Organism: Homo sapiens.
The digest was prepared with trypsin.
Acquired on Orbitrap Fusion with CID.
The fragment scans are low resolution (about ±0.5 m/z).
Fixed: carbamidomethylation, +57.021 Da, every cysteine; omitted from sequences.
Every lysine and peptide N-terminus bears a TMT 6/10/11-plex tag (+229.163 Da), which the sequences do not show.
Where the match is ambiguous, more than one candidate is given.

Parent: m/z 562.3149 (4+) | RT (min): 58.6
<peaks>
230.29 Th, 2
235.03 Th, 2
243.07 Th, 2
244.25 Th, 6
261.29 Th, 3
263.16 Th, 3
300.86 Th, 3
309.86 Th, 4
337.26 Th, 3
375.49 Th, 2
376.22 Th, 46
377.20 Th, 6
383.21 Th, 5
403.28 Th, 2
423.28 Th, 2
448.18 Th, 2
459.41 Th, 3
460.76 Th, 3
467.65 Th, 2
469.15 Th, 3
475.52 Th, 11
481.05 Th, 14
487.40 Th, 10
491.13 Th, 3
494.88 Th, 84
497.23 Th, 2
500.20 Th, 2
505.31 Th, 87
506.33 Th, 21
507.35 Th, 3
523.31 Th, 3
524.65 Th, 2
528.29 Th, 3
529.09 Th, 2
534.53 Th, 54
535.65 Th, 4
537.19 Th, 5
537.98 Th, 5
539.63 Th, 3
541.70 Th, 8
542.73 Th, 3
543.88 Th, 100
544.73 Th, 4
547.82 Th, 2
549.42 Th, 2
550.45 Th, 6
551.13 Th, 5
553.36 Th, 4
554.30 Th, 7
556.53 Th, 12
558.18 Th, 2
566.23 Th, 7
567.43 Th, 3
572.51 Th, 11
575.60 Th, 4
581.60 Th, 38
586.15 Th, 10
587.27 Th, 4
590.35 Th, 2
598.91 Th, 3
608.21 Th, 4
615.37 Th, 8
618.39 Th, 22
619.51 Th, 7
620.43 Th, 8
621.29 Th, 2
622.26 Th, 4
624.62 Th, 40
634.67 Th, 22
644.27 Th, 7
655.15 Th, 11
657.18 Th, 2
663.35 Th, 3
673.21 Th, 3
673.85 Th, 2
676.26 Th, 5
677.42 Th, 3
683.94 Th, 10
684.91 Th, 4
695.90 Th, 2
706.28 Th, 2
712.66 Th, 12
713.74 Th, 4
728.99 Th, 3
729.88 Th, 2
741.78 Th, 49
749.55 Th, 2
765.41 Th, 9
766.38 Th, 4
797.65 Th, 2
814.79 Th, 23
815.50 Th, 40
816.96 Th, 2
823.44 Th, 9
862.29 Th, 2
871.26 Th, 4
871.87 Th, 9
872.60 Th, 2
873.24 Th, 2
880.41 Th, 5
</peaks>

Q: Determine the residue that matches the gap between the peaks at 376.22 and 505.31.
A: Gap: 129.09 | Match: glutamate (E) | Residue mass: 129.04

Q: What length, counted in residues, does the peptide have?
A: Length: 15 residues.

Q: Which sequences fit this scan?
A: AFDLFHIGHVDFLEK
How sure: 99%
Competing matches: n/a

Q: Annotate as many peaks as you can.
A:
y1	376.22
y1 isotope	377.20
y10+++	475.52
b6++	481.05
y2-H2O	487.40
b11+++	494.88
y2	505.31
y2 isotope	506.33
b12+++	543.88
b13+++	581.60
y3	618.39
y3 isotope	619.51
b14+++	624.62
b10++	683.94
y10++	712.66
b11++	741.78
y4	765.41
y4 isotope	766.38
b12++	814.79
b5	823.44
b13++	871.87
y5	880.41

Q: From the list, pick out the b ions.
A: b5, b6, b10, b11, b12, b13 and b14.